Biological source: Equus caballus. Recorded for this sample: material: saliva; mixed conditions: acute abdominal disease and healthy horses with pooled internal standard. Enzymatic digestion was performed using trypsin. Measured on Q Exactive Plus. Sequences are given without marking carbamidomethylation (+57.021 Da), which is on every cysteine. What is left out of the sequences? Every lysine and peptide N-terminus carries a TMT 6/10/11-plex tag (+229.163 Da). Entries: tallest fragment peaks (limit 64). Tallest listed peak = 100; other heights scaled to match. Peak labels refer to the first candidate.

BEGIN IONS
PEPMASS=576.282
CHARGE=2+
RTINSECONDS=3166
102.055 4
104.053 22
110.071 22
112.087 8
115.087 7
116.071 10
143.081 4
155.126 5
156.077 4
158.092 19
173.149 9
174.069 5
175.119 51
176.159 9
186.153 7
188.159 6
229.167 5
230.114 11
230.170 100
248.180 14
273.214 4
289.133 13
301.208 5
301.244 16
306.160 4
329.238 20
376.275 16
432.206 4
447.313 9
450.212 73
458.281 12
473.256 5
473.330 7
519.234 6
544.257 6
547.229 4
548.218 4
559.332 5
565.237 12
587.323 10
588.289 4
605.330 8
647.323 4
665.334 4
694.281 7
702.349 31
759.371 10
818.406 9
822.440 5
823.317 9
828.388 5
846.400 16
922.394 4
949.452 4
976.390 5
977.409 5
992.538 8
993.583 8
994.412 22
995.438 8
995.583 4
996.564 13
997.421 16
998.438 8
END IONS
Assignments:
  102.055 E immonium
  104.053 M immonium
  112.087 R-17 immonium
  158.092 y1-17
  175.119 y1
  230.170 intact tag
  289.133 y2-17
  301.244 a1
  306.160 y2
  329.238 b1
  432.206 y4-18
  450.212 y4
  458.281 b2
  547.229 y5-18
  548.218 y5-17
  559.332 a3
  565.237 y5
  587.323 b3
  694.281 y6
  702.349 b4
  759.371 b5
  818.406 a6
  823.317 y7
  828.388 b6-18
  846.400 b6
Sequences that fit:
1. VEEDGSMR, firm
Calculated monoisotopic mass: 1150.5491 Da
Bond coverage: 7 of 7
Source protein: Lipocalin/cytosolic fatty-acid binding domain-containing protein (LOC100053653, A0A5F5PJ61)
Organism: Equus caballus
Precursor neutral mass: 1150.549 Da